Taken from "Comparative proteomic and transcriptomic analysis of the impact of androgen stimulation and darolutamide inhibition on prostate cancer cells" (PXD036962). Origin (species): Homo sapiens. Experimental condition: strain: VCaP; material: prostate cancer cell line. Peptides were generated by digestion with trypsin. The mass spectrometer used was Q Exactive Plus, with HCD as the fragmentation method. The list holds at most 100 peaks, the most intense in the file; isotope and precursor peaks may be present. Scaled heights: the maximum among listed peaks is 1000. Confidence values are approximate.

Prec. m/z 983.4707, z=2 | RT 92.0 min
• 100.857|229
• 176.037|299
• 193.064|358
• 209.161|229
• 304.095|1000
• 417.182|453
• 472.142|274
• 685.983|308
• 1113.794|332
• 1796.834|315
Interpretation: [Formyl]-M[Oxidation]QLSAELQSDTEEILSK, probability 40%
Neutral mass: 1964.927 Da
Peak identities: b1 (176.037), b2 (304.095), b3 (417.182)